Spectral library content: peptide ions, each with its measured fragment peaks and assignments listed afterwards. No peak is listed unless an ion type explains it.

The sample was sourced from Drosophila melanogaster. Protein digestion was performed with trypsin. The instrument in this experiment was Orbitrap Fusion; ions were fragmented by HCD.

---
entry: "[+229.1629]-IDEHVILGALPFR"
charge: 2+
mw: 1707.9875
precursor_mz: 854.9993
productMz: [120.081, 158.092, 175.119, 217.133, 230.170, 245.128, 267.108, 305.160, 315.258, 343.253, 355.233, 382.134, 402.212, 419.239, 458.280, 468.770, 481.203, 525.311, 532.321, 553.822, 559.327, 587.323, 589.341, 660.381, 696.386, 724.381, 773.465, 795.455, 823.450, 886.549, 936.533, 985.617, 1049.615, 1106.638, 1122.675, 1177.674, 1233.705, 1251.717, 1290.759, 1366.744]
intensity: [8, 5, 36, 9, 100, 8, 5, 9, 26, 25, 5, 9, 44, 30, 72, 15, 10, 8, 6, 20, 16, 47, 8, 23, 22, 63, 27, 10, 45, 47, 28, 31, 10, 12, 41, 15, 5, 50, 6, 33]
ion: ["Imm-F", "y1-NH3", "y1", "internal PF-CO", "cleaved tag", "internal PF", "internal EH", "y2-NH3", "a1", "b1", "internal ILGA", "internal DEH", "y3-NH3", "y3", "b2", "b6++", "internal DEHV", "b7++", "y4", "b8++", "a3", "b3", "b9++", "y6", "a4", "b4", "y7", "a5", "b5", "y8", "b6", "y9", "b7", "b8", "y10", "b9", "y11-H2O", "y11", "b10", "y12"]
Probability correct: 99%

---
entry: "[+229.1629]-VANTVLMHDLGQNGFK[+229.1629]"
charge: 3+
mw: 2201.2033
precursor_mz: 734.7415
productMz: [230.170, 241.111, 253.093, 269.106, 301.243, 329.238, 376.275, 384.133, 400.275, 497.217, 514.318, 523.343, 548.311, 580.365, 587.370, 597.355, 605.825, 615.365, 622.831, 623.334, 662.367, 677.380, 686.439, 690.878, 691.379, 694.407, 696.423, 714.434, 799.523, 805.440, 822.464, 827.518, 862.460, 879.487, 958.558, 975.544, 992.571, 1090.574, 1107.598, 1244.657, 1245.660]
intensity: [69, 4, 38, 9, 10, 17, 50, 21, 11, 8, 18, 14, 7, 36, 10, 10, 44, 67, 5, 5, 4, 7, 15, 5, 6, 37, 9, 92, 5, 9, 10, 100, 10, 47, 50, 5, 27, 5, 21, 7, 7]
ion: ["cleaved tag", "internal MH-CO", "internal HD", "internal MH", "a1", "b1", "y1", "internal MHD", "b2", "internal LMHD", "b3", "y2", "b8++", "y3", "a4", "b4-H2O", "b9++", "b4", "y9++", "y9++ M+1", "b10++", "y4-NH3", "a5", "b11++", "b11++ M+1", "y4", "b5-H2O", "b5", "a6", "y5-NH3", "y5", "b6", "y6-NH3", "y6", "b7", "y7-NH3", "y7", "y8-NH3", "y8", "y9", "y9 M+1"]
Probability correct: 99%

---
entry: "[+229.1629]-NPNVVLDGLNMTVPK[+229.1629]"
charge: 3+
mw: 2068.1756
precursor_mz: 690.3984
productMz: [143.118, 171.112, 201.123, 212.103, 228.134, 229.118, 230.170, 237.167, 246.090, 285.155, 286.139, 311.170, 316.217, 328.185, 329.127, 344.212, 347.138, 376.275, 400.181, 473.327, 555.307, 572.395, 626.381, 654.376, 673.443, 725.449, 753.444, 804.483, 838.531, 866.528, 918.526, 981.554, 1038.575, 1123.664, 1151.659, 1265.702]
intensity: [1, 1, 1, 1, 1, 2, 12, 3, 3, 1, 6, 1, 1, 2, 7, 11, 1, 16, 2, 100, 13, 9, 7, 37, 11, 3, 37, 4, 1, 10, 3, 11, 21, 2, 5, 2]
ion: ["internal GL-CO", "internal GL", "internal TV", "internal PN", "internal LN", "internal LD", "cleaved tag", "y2++", "internal NM", "internal GLN", "internal LDG", "internal PNV", "a1", "internal VLD", "internal NMT-H2O", "b1", "internal NMT", "y1", "internal DGLN", "y2", "b3", "y3", "a4", "b4", "y4", "a5", "b5", "y5", "a6", "b6", "y6", "b7", "b8", "a9", "b9", "b10"]
Probability correct: 99%

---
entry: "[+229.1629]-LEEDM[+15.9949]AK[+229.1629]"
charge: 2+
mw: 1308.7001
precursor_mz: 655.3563
productMz: [230.170, 315.259, 343.254, 376.275, 444.301, 447.312, 472.296, 530.349, 573.343, 594.348, 601.339, 623.357, 645.377, 646.351, 688.371, 716.366, 774.419, 799.403, 870.440, 903.462]
intensity: [25, 5, 6, 9, 2, 5, 7, 11, 3, 2, 4, 100, 4, 1, 9, 14, 4, 3, 2, 6]
ion: ["cleaved tag", "a1", "b1", "y1", "a2", "y2", "b2", "y3-CH4SO", "a3", "y3", "b3", "precursor-CH4SO++", "y4-CH4SO", "precursor-H2O++", "a4", "b4", "y5-CH4SO", "b5-CH4SO", "b6-CH4SO", "y6-CH4SO"]
Probability correct: 99%

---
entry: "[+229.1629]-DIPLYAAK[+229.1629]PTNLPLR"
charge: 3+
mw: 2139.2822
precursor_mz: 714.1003
productMz: [136.075, 175.118, 230.169, 345.196, 368.228, 385.254, 430.285, 458.280, 665.908, 666.410, 668.416, 736.939, 810.480, 821.980, 822.480, 831.479, 842.009, 873.537, 878.520, 879.022, 902.516, 973.550, 1238.774, 1309.811, 1310.812]
intensity: [21, 38, 100, 95, 15, 12, 33, 54, 32, 35, 24, 8, 49, 14, 19, 12, 27, 12, 8, 16, 10, 7, 8, 7, 8]
ion: ["Imm-Y", "y1", "cleaved tag", "b1", "y3-NH3", "y3", "a2", "b2", "b8++", "b8++ M+1", "b4", "y11++", "y7", "b11++", "b11++ M+1", "b5", "y13++", "internal PLYAAK[+229.1629]", "b12++", "b12++ M+1", "b6", "b7", "y9", "y10", "y10 M+1"]
Probability correct: 99%

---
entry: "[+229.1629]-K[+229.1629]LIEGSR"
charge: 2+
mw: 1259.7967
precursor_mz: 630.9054
productMz: [158.092, 175.119, 230.170, 319.172, 448.214, 471.822, 500.333, 543.849, 559.432, 561.298, 587.427, 621.899, 622.391, 672.515, 674.381, 700.511, 813.595, 914.643, 942.637, 999.659]
intensity: [7, 43, 57, 64, 7, 15, 9, 8, 6, 7, 24, 29, 100, 5, 16, 15, 15, 7, 32, 6]
ion: ["y1-NH3", "y1", "cleaved tag", "y3", "y4", "b4++", "b5++", "b6++", "a1", "y5", "b1", "precursor-H2O++", "precursor-NH3++", "a2", "y6", "b2", "b3", "a4", "b4", "b5"]
Probability correct: 99%